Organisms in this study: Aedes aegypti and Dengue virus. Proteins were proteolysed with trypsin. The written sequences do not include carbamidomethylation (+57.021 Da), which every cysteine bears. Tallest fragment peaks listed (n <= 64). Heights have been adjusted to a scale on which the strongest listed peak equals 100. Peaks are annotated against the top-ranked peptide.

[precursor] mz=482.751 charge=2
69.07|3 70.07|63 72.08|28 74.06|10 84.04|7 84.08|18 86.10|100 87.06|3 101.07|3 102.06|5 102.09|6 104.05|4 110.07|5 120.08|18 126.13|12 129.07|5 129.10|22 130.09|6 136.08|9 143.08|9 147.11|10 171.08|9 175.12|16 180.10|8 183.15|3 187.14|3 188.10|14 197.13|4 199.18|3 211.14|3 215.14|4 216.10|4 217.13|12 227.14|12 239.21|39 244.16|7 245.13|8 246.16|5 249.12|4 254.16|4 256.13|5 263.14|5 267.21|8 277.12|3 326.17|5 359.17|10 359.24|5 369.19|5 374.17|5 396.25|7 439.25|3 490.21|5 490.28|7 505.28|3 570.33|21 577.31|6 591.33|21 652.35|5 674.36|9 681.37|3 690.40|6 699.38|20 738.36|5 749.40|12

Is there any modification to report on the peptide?
Yes. Present: acetylation on the N-terminus and oxidation on M3.

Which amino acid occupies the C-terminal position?
R, that is, arginine.

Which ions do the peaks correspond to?
ion	m/z
y1	175.12
y2	246.16
y3	359.24
y4	490.28
y5	591.33
y6	738.36
b2	227.14
y6-CH4SO	674.36
imm. T	74.06
imm. L/I	86.10
imm. M	104.05

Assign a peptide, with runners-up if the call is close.
[Acetyl]-ALM[Oxidation]TMIAR [confident, 99%]

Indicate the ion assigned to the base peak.
m/z 86.10 is due to imm. L/I, that is, the immonium ion of leucine or isoleucine.

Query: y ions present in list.
y1, y2, y3, y4, y5 and y6.

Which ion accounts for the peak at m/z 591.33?
mz=591.33; ion=y5; description=the last 5 residues (TMIAR), charge 1+

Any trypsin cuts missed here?
None were missed.